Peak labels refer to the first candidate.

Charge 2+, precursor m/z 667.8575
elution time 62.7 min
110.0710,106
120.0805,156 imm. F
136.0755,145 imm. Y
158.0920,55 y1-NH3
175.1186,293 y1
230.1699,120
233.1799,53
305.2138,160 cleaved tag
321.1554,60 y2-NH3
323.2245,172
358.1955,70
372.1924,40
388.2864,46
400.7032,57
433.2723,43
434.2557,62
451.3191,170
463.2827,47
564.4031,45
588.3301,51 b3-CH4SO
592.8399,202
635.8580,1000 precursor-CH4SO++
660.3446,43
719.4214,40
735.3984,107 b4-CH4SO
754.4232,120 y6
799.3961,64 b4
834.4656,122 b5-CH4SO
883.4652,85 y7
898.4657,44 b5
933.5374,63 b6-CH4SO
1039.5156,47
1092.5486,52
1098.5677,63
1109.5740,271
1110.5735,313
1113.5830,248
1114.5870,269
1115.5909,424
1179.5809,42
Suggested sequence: (+304.21)-M(+15.99)EAFVVYR
Estimated confidence: confident
Formula: C55[13C]7H96N12[15N]2O16S | Precursor mass error: -1.5 ppm | Matched intensity: 45% | Protein match: Prostaglandin reductase 1 (PTGR1, Q14914) | Protein positions: 267-274 | Species: Homo sapiens | Observed mass: 1333.700 Da

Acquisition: Species sampled: Homo sapiens. Peptides were generated by digestion with trypsin. Instrument = Orbitrap Exploris 480; fragmentation = HCD.